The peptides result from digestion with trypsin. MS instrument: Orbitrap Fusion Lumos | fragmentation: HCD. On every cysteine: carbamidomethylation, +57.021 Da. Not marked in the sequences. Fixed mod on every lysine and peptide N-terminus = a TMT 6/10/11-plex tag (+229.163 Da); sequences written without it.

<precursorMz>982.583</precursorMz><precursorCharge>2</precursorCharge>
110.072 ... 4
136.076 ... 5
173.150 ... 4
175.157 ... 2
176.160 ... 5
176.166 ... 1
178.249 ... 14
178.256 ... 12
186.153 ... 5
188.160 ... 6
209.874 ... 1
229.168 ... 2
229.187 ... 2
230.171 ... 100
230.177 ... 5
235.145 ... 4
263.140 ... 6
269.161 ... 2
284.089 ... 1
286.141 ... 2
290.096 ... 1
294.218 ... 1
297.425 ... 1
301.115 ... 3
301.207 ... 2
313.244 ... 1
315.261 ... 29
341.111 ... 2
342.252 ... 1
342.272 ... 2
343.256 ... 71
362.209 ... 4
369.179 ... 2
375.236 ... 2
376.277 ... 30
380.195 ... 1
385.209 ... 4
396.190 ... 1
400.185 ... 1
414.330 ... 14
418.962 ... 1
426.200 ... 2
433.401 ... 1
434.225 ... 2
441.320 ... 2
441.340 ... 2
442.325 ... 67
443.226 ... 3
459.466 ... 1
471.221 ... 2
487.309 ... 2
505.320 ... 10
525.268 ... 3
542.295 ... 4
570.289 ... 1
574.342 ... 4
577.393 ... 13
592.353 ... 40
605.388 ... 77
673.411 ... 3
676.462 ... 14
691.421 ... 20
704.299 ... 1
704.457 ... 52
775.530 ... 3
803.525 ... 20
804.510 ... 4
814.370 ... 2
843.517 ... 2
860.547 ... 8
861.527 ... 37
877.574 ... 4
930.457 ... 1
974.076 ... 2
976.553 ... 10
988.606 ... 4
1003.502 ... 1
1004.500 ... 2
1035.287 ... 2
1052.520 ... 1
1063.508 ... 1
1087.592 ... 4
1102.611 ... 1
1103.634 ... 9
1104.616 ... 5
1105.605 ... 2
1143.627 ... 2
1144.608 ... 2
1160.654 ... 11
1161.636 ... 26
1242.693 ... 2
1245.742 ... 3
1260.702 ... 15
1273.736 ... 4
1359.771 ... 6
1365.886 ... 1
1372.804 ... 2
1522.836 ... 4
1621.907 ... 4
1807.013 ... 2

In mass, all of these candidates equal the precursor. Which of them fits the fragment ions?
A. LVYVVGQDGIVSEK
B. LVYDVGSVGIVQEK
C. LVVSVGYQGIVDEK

Selected: A, LVYVVGQDGIVSEK. Matched b and y ions: 24 for A, 8 for B and 7 for C.

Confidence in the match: 99%
Fragment annotation:
136.076 → imm(Y)
230.171 → whole tag
235.145 → internal VY-CO
263.140 → internal VY
286.141 → internal DGI
301.115 → internal GQD
315.261 → a1+
343.256 → b1+
362.209 → internal VYV
376.277 → y1+
385.209 → internal DGIV
400.185 → internal VGQD
414.330 → a2+
442.325 → b2+
487.309 → y2-H2O+
505.320 → y2+
574.342 → y3-H2O+
577.393 → a3+
592.353 → y3+
605.388 → b3+
673.411 → y4-H2O+
676.462 → a4+
691.421 → y4+
704.457 → b4+
775.530 → a5+
803.525 → b5+
804.510 → y5+
843.517 → y6-H2O+
860.547 → b6+
861.527 → y6+
974.076 → prec-NH3++
976.553 → y7+
988.606 → b7+
1087.592 → y8-NH3+
1103.634 → b8+
1104.616 → y8+
1143.627 → b9-NH3+
1144.608 → y9-NH3+
1160.654 → b9+
1161.636 → y9+
1242.693 → y10-H2O+
1245.742 → a10+
1260.702 → y10+
1273.736 → b10+
1359.771 → y11+
1372.804 → b11+
1522.836 → y12+
1621.907 → y13+